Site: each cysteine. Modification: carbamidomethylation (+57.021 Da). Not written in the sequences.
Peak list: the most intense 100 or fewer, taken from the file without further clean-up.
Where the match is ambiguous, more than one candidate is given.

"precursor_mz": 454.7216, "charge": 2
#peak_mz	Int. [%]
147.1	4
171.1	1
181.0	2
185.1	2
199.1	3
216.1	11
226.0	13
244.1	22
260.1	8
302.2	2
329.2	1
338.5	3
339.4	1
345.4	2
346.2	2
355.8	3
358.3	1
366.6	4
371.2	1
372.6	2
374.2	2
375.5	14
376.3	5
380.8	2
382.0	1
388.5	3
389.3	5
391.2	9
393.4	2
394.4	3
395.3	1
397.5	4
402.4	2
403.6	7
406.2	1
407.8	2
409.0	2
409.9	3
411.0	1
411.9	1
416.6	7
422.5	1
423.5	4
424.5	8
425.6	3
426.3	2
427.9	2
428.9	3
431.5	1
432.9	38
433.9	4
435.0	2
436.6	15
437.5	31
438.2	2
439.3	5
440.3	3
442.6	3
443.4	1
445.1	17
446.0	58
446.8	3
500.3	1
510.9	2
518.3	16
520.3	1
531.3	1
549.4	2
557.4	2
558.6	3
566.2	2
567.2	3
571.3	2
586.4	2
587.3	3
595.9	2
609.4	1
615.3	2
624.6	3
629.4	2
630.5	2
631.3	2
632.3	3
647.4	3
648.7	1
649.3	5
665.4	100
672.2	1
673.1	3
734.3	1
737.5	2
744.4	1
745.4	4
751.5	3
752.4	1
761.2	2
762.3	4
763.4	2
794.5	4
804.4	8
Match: NEFEEIK (prob. 0.99)
PTMs: none; Molecular formula: C40H61N9O15; Monoisotopic mass: 907.4287 Da; Explained intensity: 46%; Bond coverage: 5 of 6; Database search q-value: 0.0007; Species: Bacillus subtilis
Fragment ions: 665.4 y5; 446.0 precursor-H2O(2+); 244.1 b2; 518.3 y4; 226.0 b2-H2O; 216.1 a2; 391.2 b3; 260.1 y2; 389.3 y3; 649.3 b5; 762.3 b6; 147.1 y1; 647.4 y5-H2O; 632.3 b5-NH3; 374.2 b3-NH3; 763.4 b6 iso1

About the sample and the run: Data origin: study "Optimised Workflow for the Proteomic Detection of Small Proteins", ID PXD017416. Taxon: Bacillus subtilis subsp. subtilis str. 168. Experimental condition: strain: 168 trp+; material: cells; extract: Lys-C digest; method: LTQ Orbitrap Elite, CID. The method of fragmentation was CID. Fragment m/z values are accurate only to about 0.5.